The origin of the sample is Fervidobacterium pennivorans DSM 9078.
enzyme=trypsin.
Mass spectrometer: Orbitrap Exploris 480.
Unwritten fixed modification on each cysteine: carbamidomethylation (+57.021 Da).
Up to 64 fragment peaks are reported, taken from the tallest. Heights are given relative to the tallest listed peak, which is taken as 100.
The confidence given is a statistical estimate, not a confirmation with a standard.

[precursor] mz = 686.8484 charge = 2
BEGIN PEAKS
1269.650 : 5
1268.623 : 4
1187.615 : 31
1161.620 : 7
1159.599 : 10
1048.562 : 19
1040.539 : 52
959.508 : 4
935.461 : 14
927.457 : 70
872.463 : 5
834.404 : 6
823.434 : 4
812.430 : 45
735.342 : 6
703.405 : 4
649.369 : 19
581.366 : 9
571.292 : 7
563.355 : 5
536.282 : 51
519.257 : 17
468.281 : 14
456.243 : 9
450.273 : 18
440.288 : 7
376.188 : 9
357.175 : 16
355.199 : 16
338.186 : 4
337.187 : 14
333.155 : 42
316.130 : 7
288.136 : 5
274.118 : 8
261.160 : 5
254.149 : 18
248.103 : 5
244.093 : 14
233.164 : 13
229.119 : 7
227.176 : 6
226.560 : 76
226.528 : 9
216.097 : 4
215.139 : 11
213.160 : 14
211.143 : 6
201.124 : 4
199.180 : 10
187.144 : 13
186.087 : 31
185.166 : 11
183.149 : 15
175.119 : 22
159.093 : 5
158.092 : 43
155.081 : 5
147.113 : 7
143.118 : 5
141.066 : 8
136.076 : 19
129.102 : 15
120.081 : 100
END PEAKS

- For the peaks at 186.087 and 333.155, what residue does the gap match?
  The interval measures 147.068 and matches phenylalanine (F), residue mass 147.068.

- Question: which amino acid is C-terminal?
  Arginine, written R.

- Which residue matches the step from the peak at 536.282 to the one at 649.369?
  With a residue mass of 113.084, leucine or isoleucine (L/I) matches the gap of 113.087.

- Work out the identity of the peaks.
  {"120.08": "F immonium", "136.08": "Y immonium", "158.09": "a2", "175.12": "y1", "183.15": "internal-IP-CO", "186.09": "b2", "201.12": "internal-LD-CO", "211.14": "internal-IP", "229.12": "internal-LD", "233.16": "internal-FL-CO", "261.16": "internal-FL", "316.13": "b3-NH3", "333.16": "b3", "338.19": "y2", "376.19": "internal-FLD", "519.26": "y4-NH3", "536.28": "y4", "649.37": "y5", "812.43": "y6", "927.46": "y7", "1040.54": "y8", "1187.62": "y9"}

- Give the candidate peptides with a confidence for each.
  NAFLDYIPTYR
Certainty: 99%

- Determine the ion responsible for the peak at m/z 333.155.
  m/z 333.155: b3, the first 3 residues (NAF), charge 1+.

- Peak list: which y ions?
  y1, y2, y4, y5, y6, y7, y8 and y9.

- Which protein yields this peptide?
  DUF218 domain-containing protein (Ferpe_1901, H9UEK7), residues 214 to 224.